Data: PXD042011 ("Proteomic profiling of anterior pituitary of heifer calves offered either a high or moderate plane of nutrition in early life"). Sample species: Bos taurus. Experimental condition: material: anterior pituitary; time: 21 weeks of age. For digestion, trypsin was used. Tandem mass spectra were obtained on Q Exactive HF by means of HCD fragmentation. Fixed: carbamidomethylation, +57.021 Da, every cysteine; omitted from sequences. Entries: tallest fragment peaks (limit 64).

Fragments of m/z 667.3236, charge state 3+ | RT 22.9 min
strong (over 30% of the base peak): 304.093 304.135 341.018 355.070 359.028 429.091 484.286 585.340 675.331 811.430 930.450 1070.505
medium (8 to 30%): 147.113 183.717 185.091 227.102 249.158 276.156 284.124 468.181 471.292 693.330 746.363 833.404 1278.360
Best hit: RLVDTPEGSDPSAGQDVEK (0.99)
Modifications: none; Mass error: -0.2 ppm; Bond coverage: 9 of 18; From protein: LRR binding FLII interacting protein 1 (LRRFIP1, A0A3Q1MHP5); Residues: 742-760; Taxon: Bos taurus; Neutral mass: 1998.949 Da
Annotated peaks: 147.113 y1; 185.091 int PS; 227.102 int PE; 276.156 y2; 284.124 int PEG; 484.286 b4; 585.340 b5; 675.331 y6; 746.363 y7; 811.430 b7; 833.404 y8; 930.450 y9; 1070.505 b10